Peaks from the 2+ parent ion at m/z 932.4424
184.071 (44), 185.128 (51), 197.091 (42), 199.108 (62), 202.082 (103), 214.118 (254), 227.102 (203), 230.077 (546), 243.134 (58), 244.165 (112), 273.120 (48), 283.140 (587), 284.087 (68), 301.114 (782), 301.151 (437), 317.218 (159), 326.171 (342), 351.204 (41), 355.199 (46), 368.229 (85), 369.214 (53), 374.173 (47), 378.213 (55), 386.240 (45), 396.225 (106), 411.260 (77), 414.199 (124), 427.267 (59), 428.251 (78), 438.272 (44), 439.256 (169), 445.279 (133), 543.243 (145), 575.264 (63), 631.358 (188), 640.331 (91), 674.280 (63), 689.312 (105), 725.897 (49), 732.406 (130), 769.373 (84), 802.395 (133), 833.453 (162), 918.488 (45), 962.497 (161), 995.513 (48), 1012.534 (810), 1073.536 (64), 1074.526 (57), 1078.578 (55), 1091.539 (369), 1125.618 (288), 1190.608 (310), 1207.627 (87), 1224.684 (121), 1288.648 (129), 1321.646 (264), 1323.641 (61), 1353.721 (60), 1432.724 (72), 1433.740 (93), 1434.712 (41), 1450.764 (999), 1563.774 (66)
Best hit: NDALEMVEETTWQGLK, almost certain, 99%
Chemical formula: C80H126N20O29S
Precursor error: -1.0 ppm
Explained intensity: 39%
Bond coverage: 12 of 15
Precursor neutral mass: 1862.870 Da
Peak labels: 301.114 (b3); 230.077 (b2); 1091.539 (y9); 1190.608 (y10); 1321.646 (y11); 631.358 (y5); 833.453 (y7); 962.497 (y8); 317.218 (y3); 543.243 (b5); 445.279 (y4); 732.406 (y6); 414.199 (b4); 202.082 (a2); 428.251 (y4-NH3); 284.087 (b3-NH3); 1563.774 (y13); 1073.536 (y9-H2O); 674.280 (b6); 427.267 (y4-H2O); 273.120 (a3); 374.173 (internal-LEM)
Probably co-isolated: VNSLPEVLPILNSDEPK/2 at m/z 932.51, with 214.118 (b2); 244.165 (y2); 301.151 (b3); 575.264 (y5); 640.331 (b6); 689.312 (y6); 802.395 (y7); 1012.534 (y9); 1125.618 (y10); 1224.684 (y11); 1353.721 (y12)

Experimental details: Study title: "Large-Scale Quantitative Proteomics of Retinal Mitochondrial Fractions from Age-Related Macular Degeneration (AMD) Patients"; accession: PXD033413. This one is from Homo sapiens. Cleavage enzyme: trypsin. Instrument of acquisition: Orbitrap Fusion Lumos.